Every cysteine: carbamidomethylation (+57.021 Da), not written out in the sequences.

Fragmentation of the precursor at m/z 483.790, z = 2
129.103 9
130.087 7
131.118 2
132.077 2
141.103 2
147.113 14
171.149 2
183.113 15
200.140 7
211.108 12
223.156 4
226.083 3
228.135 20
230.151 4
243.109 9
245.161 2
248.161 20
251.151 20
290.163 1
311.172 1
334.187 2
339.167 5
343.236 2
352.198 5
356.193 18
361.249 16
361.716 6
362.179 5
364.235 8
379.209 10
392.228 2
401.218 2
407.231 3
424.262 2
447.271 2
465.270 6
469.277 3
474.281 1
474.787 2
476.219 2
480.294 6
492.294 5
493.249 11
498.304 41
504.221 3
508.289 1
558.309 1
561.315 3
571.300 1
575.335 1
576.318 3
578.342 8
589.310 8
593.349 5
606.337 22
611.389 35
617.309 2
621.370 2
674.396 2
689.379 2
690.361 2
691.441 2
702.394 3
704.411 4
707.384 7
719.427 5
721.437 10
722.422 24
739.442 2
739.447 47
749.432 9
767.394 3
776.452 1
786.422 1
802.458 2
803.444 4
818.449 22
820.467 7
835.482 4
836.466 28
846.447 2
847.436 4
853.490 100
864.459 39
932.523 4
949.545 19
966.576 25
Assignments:
- 147.11: y1
- 248.16: y2
- 361.25: y3
- 498.30: y4
- 611.39: y5
- 739.45: y6
- 853.49: y7
- 228.14: b2
- 356.19: b3
- 469.28: b4
- 606.34: b5
- 719.43: b6
- 820.47: b7
- 129.10: y1-H2O
- 130.09: y1-NH3
- 230.15: y2-H2O
- 343.24: y3-H2O
- 480.29: y4-H2O
- 721.44: y6-H2O
- 722.42: y6-NH3
- 361.72: y6-NH3^2+
- 835.48: y7-H2O
- 836.47: y7-NH3
- 211.11: b2-NH3
- 339.17: b3-NH3
- 589.31: b5-NH3
- 702.39: b6-NH3
- 802.46: b7-H2O
- 803.44: b7-NH3
- 200.14: a2
- 578.34: a5
- 474.79: parent-H2O^2+
- 966.58: parent
- 223.16: LH-CO internal
- 243.11: NQ internal
- 251.15: LH internal
- 334.19: HLT-H2O internal
- 352.20: HLT internal
- 364.24: LHL internal
- 379.21: QLH internal
- 492.29: QLHL internal
- 493.25: NQLH internal
Assignment: LNQLHLTK
P(correct): 0.99
Other contenders: nothing close
Molecular formula: C43H75N13O12
Monoisotopic mass: 965.5658 Da
Matched intensity: 74%
Precursor neutral mass: 965.565 Da
Residues whose order the peaks leave open: none

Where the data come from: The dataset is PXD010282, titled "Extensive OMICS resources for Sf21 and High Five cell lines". The study's record names Spodoptera frugiperda and Trichoplusia ni. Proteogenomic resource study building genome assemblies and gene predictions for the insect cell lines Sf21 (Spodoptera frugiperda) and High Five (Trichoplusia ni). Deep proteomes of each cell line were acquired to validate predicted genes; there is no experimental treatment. Sample details: strain: High Five; material: cells; extract: tryptic peptides, high pH reversed-phase prefractionated; method: MaxQuant Andromeda peak list, HCD FTMS. The protease used was trypsin. Multiply charged fragments may be listed at their singly charged m/z, since the data were charge-deconvoluted.